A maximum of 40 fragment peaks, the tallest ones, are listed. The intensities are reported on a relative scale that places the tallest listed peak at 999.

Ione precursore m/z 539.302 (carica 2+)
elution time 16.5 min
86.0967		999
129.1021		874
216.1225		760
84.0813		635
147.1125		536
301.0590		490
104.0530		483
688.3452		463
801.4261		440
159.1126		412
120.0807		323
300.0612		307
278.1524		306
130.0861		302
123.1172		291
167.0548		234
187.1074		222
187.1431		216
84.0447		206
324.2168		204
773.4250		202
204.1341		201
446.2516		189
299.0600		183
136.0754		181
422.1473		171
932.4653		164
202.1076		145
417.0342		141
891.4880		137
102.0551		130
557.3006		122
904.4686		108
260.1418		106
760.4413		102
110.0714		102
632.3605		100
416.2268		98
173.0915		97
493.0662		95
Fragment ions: 147.1125 y1 | 204.1341 y2 | 632.3605 y6 | 891.4880 y8 | 187.1074 b2 | 129.1021 y1-H2O | 130.0861 y1-NH3 | 159.1126 a2 | 84.0813 K-NH3 immonium | 86.0967 L/I immonium | 104.0530 M immonium
Rank 1: SVMKDISIGK [secure]
PTMs: none | Formula: C46H84N12O15S | Monoisotopic mass: 1076.5900 Da | Share of listed intensity explained: 43% | Cleavages seen: 4 of 9 | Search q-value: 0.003 | Protein: Zinc finger protein 292 (ZNF292, O60281) | Residues: 2707-2716 | Organism: Homo sapiens | Stretches of unproven order: S1-V2, M3-K4, D5-I8

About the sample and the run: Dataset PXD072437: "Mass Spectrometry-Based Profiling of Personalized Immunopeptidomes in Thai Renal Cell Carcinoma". This sample is of Homo sapiens origin. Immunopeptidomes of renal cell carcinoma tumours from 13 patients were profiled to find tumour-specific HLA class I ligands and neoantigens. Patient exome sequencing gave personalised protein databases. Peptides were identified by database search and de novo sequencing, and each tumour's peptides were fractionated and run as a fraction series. The sample: material: kidney tumour tissue; clinical group: renal cell carcinoma; extract: HLA class I immunopeptides (W6/32 immunoprecipitation); fraction: 2. Digestion protocol: none (no protease). Measured on Q Exactive HF.